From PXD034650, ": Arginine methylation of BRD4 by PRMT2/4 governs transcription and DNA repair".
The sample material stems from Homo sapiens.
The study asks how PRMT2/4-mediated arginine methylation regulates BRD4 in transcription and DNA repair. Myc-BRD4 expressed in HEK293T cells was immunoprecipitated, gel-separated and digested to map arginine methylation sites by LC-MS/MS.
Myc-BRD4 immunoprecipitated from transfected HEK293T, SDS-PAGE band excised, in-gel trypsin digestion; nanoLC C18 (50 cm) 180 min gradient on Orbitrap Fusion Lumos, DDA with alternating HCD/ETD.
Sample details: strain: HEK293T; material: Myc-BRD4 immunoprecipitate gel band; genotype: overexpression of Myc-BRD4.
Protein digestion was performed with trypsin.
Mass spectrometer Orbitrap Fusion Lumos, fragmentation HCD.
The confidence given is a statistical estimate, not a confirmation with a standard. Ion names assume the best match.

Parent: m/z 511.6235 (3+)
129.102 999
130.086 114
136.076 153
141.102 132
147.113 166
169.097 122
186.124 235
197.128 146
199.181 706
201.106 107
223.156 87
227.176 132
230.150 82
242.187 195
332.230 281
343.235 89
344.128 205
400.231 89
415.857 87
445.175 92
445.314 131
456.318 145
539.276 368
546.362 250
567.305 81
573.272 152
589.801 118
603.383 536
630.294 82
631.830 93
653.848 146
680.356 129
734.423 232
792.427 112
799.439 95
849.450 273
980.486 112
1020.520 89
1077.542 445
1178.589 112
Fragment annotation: 129.102 y1-H2O, 130.086 y1-NH3, 147.113 y1, 199.181 a2, 227.176 b2, 230.150 int KT, 242.187 int IK, 332.230 y2, 343.235 int IKT, 344.128 int PMD, 445.175 int TPMD, 445.314 y3, 456.318 b4, 539.276 y9++, 546.362 y4, 589.801 y10++, 603.383 y5, 653.848 y11++, 734.423 y6, 799.439 b7, 849.450 y7, 980.486 y8, 1077.542 y9, 1178.589 y10
Candidate sequences:
- IIKTPMDMGTIK[+57.0215]K - probable
Modifications: carbamidomethylation on K12 | Precursor error: +1.3 ppm | From protein: Bromodomain-containing protein 4 (BRD4, O60885) | Location: 100-112 | Taxon: Homo sapiens